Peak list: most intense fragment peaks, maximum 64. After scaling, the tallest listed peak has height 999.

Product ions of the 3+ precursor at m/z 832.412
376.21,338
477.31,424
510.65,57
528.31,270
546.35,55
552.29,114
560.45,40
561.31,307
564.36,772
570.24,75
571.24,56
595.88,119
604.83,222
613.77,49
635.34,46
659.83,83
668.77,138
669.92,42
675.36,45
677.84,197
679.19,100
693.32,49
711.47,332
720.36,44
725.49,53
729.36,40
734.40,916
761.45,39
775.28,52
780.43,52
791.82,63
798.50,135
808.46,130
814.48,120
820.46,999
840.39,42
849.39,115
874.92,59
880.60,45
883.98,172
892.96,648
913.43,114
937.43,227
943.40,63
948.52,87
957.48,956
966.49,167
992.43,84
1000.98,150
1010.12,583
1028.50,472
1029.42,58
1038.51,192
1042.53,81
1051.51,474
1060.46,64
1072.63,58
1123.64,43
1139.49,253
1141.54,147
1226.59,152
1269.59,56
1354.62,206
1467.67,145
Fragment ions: {"y1 +K(tmt)": 376.21, "y2 +T": 477.31, "y3 +S": 564.36, "y4 +F": 711.47, "y5 +S": 798.50, "y6 +D": 913.43, "y7 +D": 1028.50, "y8 +I": 1141.54, "y9 +Q": 1269.59, "y9^2+": 635.34, "y11^2+ +TS": 729.36, "b5": 808.46, "b6 +E": 937.43, "b7 +T": 1038.51, "b8 +T": 1139.49, "b8^2+": 570.24, "b9 +S": 1226.59, "b9^2+": 613.77, "b10 +Q": 1354.62, "b10^2+": 677.84, "b11 +I": 1467.67, "b11^2+": 734.40, "b12^2+ +D": 791.82, "b13^2+ +D": 849.39, "b14^2+ +S": 892.96, "b15^2+ +F": 966.49, "b16^2+ +S": 1010.12, "b17^2+ +T": 1060.46, "y3-H2O": 546.35, "y4-H2O": 693.32, "y8-H2O": 1123.64, "y11-H2O^2+": 720.36, "b9-H2O^2+": 604.83, "b10-H2O^2+": 668.77, "b11-H2O^2+": 725.49, "b13-H2O^2+": 840.39, "b14-H2O^2+": 883.98, "b15-H2O^2+": 957.48, "b16-H2O^2+": 1000.98, "b17-H2O^2+": 1051.51, "y10^2+ or b4": 679.19, "y7 isotope": 1029.42}
Candidates, best first:
- (tmt)-SQSFEETTSQIDDSFSTK(tmt) | 99%
Chemical formula: C101[13C]8H169N23[15N]2O41; Calculated mass: 2494.2117 Da; Matched intensity: 77%; Bond coverage: 13 of 17; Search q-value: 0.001; From protein: Beta/gamma crystallin domain-containing protein 1 (CRYBG1, Q9Y4K1); Residues: 1837-1854; Measured neutral mass: 2494.214 Da; Specificity: one end was not made by the enzyme

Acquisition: Origin (species): Homo sapiens. Digested with trypsin. The instrument was Orbitrap Fusion Lumos, and the fragmentation method was CID. Fragment m/z values are accurate only to about 0.5.